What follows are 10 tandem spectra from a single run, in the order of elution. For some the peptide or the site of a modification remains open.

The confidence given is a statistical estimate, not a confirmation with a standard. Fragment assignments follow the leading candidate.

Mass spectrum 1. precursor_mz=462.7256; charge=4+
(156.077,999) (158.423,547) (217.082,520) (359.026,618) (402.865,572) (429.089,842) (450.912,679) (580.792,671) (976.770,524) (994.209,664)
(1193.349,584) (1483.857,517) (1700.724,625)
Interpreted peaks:
y9^2: 580.792
b2: 217.082
Candidate: TDQTELNDKNYIEHK (0.60); else another sequence or form (0.40)

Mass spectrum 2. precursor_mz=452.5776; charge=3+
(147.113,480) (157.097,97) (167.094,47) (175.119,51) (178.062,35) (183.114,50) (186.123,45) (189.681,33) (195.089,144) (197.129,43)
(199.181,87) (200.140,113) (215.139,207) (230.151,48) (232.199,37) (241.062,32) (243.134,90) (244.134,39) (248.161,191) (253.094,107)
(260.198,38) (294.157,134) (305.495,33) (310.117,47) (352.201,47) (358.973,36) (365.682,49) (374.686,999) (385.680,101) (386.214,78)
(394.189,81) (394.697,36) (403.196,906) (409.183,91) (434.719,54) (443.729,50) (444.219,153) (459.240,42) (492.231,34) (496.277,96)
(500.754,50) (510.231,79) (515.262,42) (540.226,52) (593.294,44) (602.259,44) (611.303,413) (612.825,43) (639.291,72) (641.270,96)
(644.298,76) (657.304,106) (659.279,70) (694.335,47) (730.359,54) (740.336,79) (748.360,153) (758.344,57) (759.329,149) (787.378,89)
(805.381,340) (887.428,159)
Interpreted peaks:
y1: 175.119
y3: 386.214
y4: 515.262
y5: 644.298
y6: 759.329
y7: 887.428
y7^2: 444.219
y8^2: 500.754
b2: 243.134
y10-18^2: 612.825
a2: 215.139
Candidate: IEIIKDEEPNR (0.90)
Matched intensity: 15% | Cleavages seen: 8 of 10 | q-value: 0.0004

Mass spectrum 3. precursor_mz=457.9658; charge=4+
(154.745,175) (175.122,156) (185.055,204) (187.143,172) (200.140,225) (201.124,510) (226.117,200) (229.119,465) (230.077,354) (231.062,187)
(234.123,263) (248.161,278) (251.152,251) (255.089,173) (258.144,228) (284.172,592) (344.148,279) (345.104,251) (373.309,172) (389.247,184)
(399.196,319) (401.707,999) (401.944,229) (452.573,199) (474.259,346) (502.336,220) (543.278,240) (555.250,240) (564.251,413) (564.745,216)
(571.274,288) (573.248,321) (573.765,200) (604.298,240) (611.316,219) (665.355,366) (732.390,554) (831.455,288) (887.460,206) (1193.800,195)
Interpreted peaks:
y2: 284.172
y3: 399.196
y9^2: 573.248
b2: 229.119
b3: 344.148
b5: 571.274
y9-18^2: 564.251
a2: 201.124
a5: 543.278
internal DDN: 345.104
Candidate: IDDNIIENDEMKDHK (0.90)
Matched intensity: 32% | Cleavages seen: 6 of 14 | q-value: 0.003

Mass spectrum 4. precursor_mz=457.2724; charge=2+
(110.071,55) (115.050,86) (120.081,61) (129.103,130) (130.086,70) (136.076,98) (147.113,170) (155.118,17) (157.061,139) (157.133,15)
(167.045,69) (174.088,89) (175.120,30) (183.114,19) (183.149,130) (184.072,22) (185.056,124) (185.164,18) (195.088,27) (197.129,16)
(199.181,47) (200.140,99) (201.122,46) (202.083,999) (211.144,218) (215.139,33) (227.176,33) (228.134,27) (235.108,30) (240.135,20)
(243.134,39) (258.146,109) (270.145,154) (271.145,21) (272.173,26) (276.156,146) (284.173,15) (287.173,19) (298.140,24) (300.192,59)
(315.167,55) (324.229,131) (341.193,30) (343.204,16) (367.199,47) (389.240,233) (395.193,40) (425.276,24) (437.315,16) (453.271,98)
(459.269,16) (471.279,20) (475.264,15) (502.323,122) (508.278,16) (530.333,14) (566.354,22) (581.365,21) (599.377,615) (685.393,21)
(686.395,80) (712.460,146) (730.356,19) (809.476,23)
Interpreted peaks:
y1: 147.113
y2: 276.156
y3: 389.240
y4: 502.323
y5: 599.377
y5^2: 300.192
y6: 712.460
b2: 202.083
b3: 315.167
y1-18: 129.103
y1-17: 130.086
y2-18: 258.146
y5-18: 581.365
y7-17: 809.476
b2-18: 184.072
b2-17: 185.056
b3-17: 298.140
b4-17: 395.193
b5-17: 508.278
a2: 174.088
a3: 287.173
internal LP-28: 183.149
internal II-28: 199.181
internal NL-28: 200.140
internal LP: 211.144
internal IE-28: 215.139
internal II: 227.176
internal NL: 228.134
internal IE: 243.134
internal LPI: 324.229
internal LPII: 437.315
internal PIIE: 453.271
Candidate: SNLPIIEK (0.99)
Matched intensity: 76% | Cleavages seen: 6 of 7 | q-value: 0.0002

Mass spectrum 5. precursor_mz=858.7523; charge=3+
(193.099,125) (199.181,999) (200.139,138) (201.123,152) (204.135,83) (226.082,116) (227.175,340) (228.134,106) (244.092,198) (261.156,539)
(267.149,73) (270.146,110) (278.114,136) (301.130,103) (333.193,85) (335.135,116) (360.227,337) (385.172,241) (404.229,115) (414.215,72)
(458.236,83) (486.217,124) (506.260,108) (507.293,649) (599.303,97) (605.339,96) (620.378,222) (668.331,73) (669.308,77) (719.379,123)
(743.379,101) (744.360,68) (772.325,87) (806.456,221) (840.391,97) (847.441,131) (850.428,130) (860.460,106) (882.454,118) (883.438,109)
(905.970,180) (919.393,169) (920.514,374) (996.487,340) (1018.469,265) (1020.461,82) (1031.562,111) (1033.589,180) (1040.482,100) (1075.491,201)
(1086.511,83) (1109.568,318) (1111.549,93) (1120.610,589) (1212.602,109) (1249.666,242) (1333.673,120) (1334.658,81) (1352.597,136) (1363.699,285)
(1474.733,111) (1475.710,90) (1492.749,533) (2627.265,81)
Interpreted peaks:
y4: 506.260
y5: 605.339
y6: 719.379
y7: 882.454
y8: 996.487
y9: 1109.568
b2: 301.130
b6: 772.325
b7: 919.393
b8: 1018.469
b9: 1075.491
b11: 1352.597
Candidate: YHNIDEFVGYNIINYNVDMLK (0.98)
Matched intensity: 17% | Cleavages seen: 12 of 20 | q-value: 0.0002

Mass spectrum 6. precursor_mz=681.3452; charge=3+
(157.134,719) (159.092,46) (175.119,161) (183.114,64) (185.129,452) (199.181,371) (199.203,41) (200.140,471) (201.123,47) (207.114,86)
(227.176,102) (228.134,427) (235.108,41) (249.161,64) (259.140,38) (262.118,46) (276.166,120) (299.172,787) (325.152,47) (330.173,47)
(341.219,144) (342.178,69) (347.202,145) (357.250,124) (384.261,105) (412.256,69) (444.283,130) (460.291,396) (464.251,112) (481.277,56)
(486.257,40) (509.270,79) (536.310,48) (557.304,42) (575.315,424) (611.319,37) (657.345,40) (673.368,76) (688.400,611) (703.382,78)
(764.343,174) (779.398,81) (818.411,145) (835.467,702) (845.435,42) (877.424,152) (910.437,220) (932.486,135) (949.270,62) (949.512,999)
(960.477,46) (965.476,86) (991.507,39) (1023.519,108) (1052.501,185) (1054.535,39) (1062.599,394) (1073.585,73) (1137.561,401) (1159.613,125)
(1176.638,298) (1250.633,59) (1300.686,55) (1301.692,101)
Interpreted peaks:
y3: 357.250
y4: 444.283
y6: 703.382
y7: 818.411
y8: 965.476
y9: 1052.501
b4: 486.257
b6: 764.343
b7: 877.424
Candidate: KEDIYDLLSFDC(+57.02)VSPIK (0.90)
Matched intensity: 10% | Cleavages seen: 9 of 16 | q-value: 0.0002
Probably co-isolated: ALNLNFIDLATR [z=2] - y1 175.119, b2 185.129, y2 276.166, b3 299.172, y3 347.202, b4 412.256, y4 460.291, y5 575.315, b6 673.368, y6 688.400, y7 835.467, y8 949.512, y9 1062.599, y10 1176.638

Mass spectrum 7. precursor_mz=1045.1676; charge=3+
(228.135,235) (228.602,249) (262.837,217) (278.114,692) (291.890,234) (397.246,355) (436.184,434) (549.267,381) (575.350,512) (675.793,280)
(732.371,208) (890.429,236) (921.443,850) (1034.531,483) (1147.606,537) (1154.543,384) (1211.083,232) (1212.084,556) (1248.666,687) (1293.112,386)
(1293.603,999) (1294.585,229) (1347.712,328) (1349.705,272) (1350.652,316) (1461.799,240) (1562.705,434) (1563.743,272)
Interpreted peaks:
y5: 575.350
y8: 921.443
y9: 1034.531
y10: 1147.606
y11: 1248.666
y12: 1347.712
y13: 1461.799
y20^2: 1154.543
y22^2: 1293.112
b4: 436.184
b5: 549.267
internal NL: 228.135
internal YN: 278.114
y22^2 M+1: 1293.603
Candidate: SAYNLYNFMTENSHNVTLIC(+57.02)ADSIISR (0.90)
Matched intensity: 64% | Cleavages seen: 10 of 26 | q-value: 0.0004

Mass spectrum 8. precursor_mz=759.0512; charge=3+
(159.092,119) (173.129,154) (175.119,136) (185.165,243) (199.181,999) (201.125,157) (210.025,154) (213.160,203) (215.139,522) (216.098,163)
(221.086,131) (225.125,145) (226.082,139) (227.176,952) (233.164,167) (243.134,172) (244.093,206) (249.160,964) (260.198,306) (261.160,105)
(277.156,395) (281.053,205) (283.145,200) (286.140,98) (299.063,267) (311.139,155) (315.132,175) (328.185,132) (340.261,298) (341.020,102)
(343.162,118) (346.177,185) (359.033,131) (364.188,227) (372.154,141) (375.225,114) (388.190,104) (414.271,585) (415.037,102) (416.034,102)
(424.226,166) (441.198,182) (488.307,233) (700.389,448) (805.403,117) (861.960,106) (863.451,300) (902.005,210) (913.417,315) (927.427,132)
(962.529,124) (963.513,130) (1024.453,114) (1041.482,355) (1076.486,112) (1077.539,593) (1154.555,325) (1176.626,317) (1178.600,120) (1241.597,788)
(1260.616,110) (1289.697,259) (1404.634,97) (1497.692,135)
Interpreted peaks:
y7: 927.427
y9: 1154.555
y13^2: 805.403
b2: 243.134
b2-18: 225.125
b3-18: 388.190
a2: 215.139
Candidate: ELYFLINDINLNMYDKEK (0.60); else another sequence or form (0.40)
Probably co-isolated: LILVDVYPDDLIK [z=2] - b2 227.176, y2 260.198, b3 340.261, y4 488.307, y6 700.389, y7 863.451, y9 1077.539, y11 1289.697

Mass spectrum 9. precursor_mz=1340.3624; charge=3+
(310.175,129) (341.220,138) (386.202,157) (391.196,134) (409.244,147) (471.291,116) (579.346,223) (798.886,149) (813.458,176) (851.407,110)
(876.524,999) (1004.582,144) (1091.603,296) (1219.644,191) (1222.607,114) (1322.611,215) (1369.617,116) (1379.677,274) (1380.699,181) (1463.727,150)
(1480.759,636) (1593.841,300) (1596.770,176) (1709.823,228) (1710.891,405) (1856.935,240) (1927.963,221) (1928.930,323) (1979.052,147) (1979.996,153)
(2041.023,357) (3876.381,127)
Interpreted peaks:
y2: 310.175
y3: 409.244
y5: 579.346
y8: 876.524
y9: 1004.582
y10: 1091.603
y12: 1379.677
y13: 1480.759
y14: 1593.841
y18: 1979.052
b3: 341.220
b13: 1596.770
b13^2: 798.886
b14: 1709.823
b15: 1856.935
b16: 1927.963
b17: 2041.023
b12-18: 1463.727
internal IGTN: 386.202
internal INY: 391.196
Candidate: IINYLNEEQNHIDIFAIGTNLITC(+57.02)QSQPSLGLVYK (0.90)
Matched intensity: 70% | Cleavages seen: 15 of 34 | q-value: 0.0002

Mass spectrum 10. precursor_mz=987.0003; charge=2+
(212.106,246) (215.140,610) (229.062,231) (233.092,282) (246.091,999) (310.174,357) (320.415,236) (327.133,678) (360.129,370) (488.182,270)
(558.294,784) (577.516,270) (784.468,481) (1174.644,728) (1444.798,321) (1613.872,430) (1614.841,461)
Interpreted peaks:
y2: 310.174
y4: 558.294
y6: 784.468
y9: 1174.644
y13: 1613.872
b2: 246.091
b3: 360.129
b2-17: 229.062
internal NP: 212.106
internal IT: 215.140
internal PND: 327.133
Candidate: MNNPNDIYNILITFYK (0.90)
Matched intensity: 76% | Cleavages seen: 6 of 15 | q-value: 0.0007

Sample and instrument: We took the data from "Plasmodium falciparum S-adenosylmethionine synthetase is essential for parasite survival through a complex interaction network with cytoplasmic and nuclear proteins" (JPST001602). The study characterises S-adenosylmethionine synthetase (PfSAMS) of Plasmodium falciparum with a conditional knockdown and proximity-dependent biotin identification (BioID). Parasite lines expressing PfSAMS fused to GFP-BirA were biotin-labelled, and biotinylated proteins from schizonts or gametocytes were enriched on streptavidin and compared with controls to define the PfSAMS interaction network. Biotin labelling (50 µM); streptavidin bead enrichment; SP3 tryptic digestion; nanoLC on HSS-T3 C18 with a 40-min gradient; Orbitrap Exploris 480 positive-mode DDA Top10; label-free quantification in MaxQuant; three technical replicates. The sample: organism: Plasmodium falciparum; strain: NF54; extract: streptavidin pull-down of biotinylated proteins; method: nanoLC-MS/MS Orbitrap Exploris 480 DDA positive mode. Protein cleavage by trypsin. Fragmentation method: HCD.